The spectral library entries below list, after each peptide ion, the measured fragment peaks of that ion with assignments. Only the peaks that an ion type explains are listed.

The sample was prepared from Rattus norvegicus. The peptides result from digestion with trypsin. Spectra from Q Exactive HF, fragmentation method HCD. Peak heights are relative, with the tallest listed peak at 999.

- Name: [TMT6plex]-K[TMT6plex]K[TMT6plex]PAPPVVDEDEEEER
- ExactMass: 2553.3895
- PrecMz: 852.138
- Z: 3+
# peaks
175.119 / 411 y1
230.171 / 231 intact tag
304.162 / 373 y2
433.207 / 114 y3
472.846 / 390 b2²⁺
556.892 / 999 b4²⁺
562.248 / 82 y4
587.422 / 63 b1
605.422 / 61 b5²⁺
605.921 / 72 b5²⁺ 13C
691.287 / 310 y5
703.483 / 132 b7²⁺
703.985 / 141 b7²⁺ 13C
721.820 / 271 y12²⁺
753.016 / 69 b8²⁺
806.326 / 84 y6
810.533 / 333 b9²⁺
846.132 / 87 p-H2O³⁺
846.467 / 200 p-NH3³⁺
875.049 / 67 b10²⁺
932.564 / 415 b11²⁺
935.356 / 265 y7
944.687 / 94 b2
984.497 / 55 y15²⁺
997.084 / 135 b12²⁺
1050.387 / 58 y8
1061.609 / 124 b13²⁺
1112.791 / 204 b4
1126.126 / 248 b14²⁺
1149.467 / 100 y9
1190.629 / 146 b15²⁺
1345.583 / 203 y11
1442.631 / 398 y12
1610.726 / 138 y14
END
Probability correct: 99%

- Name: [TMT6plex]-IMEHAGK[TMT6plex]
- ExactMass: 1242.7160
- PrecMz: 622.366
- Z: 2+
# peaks
110.072 / 999 imm(H)
230.171 / 441 intact tag
343.254 / 73 b1
376.279 / 451 y1
487.313 / 74 y3-NH3
504.335 / 333 y3
641.393 / 86 y4
END
Probability correct: 95%

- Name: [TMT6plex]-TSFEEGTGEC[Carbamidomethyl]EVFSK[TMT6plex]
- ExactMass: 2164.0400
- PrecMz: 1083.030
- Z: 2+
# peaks
230.170 / 865 intact tag
303.223 / 97 a1
331.217 / 408 b1
376.276 / 482 y1
418.250 / 264 b2
463.309 / 611 y2
537.328 / 125 a3
565.319 / 190 b3
610.377 / 653 y3
694.365 / 614 b4
709.445 / 277 y4
795.407 / 104 a5
823.405 / 591 b5
838.486 / 118 y5
880.423 / 303 b6
981.473 / 291 b7
998.521 / 282 y6
1038.500 / 116 b8
1074.026 / 999 p-H2O²⁺
1167.530 / 222 b9
1184.587 / 274 y8
1267.607 / 147 y9-H2O
1268.618 / 155 y9-NH3
1285.626 / 397 y9
1327.563 / 79 b10
1342.656 / 478 y10
1456.608 / 238 b11
1471.698 / 277 y11
1555.692 / 240 b12
1600.733 / 143 y12
1702.743 / 138 b13
1747.813 / 82 y13
1789.779 / 103 b14
1834.813 / 161 y14
END
Probability correct: 99%

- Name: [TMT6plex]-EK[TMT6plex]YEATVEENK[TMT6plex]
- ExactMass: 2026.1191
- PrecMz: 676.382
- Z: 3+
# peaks
136.076 / 257 imm(Y)
230.170 / 999 intact tag
331.216 / 153 a1
359.215 / 580 b1
376.276 / 439 y1
490.316 / 322 y2
504.795 / 672 b4²⁺
540.310 / 235 b5²⁺
590.837 / 504 b6²⁺
619.358 / 405 y3
640.363 / 297 b7²⁺
670.366 / 243 p-H2O³⁺
670.713 / 282 p-NH3³⁺
704.888 / 413 b8²⁺
748.408 / 577 y4
769.400 / 158 b9²⁺
948.527 / 254 y6
1019.542 / 168 y7
END
Probability correct: 99%